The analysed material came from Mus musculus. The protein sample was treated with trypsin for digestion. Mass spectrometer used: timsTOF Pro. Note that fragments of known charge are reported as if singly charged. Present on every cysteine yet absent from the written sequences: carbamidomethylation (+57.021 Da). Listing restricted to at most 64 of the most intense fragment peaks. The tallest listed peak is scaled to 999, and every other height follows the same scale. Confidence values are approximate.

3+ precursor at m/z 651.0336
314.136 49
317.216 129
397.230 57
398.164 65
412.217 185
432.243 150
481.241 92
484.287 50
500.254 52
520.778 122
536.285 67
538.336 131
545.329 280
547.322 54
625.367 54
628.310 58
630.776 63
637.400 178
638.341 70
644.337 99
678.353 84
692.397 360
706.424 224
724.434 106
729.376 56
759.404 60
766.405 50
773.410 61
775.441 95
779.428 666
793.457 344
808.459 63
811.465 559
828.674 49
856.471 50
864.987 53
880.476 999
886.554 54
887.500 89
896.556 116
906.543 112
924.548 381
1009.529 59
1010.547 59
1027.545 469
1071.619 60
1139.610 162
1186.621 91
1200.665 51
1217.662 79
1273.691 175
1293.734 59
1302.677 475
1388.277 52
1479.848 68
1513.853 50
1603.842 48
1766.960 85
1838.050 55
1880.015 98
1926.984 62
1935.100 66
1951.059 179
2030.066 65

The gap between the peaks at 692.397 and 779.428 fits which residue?
Gap of 87.031 observed, consistent with residue mass 87.032 for serine (S).

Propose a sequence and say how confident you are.
ALKPQVSSIFTSFLDGLK
Confidence: near certain, 99%

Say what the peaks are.
  317.22 y3
  397.23 b8-H2O^2
  412.22 int PQVS
  432.24 y4
  538.34 b5
  545.33 y5
  637.40 b6
  692.40 y6
  706.42 b7-H2O
  724.43 b7
  779.43 y7
  793.46 b8-H2O
  811.47 b8
  880.48 y8
  896.56 a9
  906.54 b9-H2O
  924.55 b9
  1009.53 y9-H2O
  1027.55 y9
  1071.62 b10
  1766.96 y16

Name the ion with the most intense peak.
For m/z 880.476, the assignment is y8: the last 8 residues (TSFLDGLK), charge 1+.

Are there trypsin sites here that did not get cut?
There are none.

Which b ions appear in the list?
b5, b6, b7, b8, b9 and b10.